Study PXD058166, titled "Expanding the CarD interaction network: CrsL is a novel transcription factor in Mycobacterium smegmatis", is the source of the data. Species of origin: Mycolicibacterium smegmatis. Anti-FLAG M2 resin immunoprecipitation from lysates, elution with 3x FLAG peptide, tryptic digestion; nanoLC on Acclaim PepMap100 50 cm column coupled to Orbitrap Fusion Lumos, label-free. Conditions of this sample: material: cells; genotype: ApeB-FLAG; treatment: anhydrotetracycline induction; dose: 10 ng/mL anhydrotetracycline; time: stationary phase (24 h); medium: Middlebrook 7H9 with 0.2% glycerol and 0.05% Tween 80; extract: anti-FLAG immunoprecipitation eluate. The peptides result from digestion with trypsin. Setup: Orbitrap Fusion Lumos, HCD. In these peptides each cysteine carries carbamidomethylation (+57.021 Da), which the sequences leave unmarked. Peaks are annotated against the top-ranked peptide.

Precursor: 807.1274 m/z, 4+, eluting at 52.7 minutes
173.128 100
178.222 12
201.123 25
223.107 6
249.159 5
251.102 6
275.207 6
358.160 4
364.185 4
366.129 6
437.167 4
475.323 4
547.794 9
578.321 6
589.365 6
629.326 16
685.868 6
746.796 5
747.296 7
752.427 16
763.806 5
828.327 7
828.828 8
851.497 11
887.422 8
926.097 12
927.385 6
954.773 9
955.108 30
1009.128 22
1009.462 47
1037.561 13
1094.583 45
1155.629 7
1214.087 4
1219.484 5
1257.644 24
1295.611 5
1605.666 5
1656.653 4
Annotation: y2 = 275.207, y4 = 475.323, y5 = 589.365, y6 = 752.427, y7 = 851.497, y9 = 1037.561, y10 = 1094.583, y10++ = 547.794, y11 = 1257.644, y11++ = 629.326, y12++ = 685.868, y22+++ = 887.422, y24+++ = 954.773, y25+++ = 1009.128, b2 = 201.123, b3 = 364.185, a2 = 173.128, internal YS-CO = 223.107, internal YS = 251.102, internal DEL = 358.160, internal YSD = 366.129, internal YSDA = 437.167, y24+++ iso1 = 955.108, y25+++ iso1 = 1009.462
Suggested sequence: SLYSDAYYTRDEFDELYGGEVYNTVKK, probability 90%
Calculated monoisotopic mass: 3224.4826 Da
Error: -0.7 ppm
Intensity explained: 80%
Bonds covered: 12 of 26
Taxon: Mycolicibacterium smegmatis
Neutral mass: 3224.480 Da
Residues the ladder does not order: S1-L2, S4-D5, A6-E15, G19-E20, T24-V25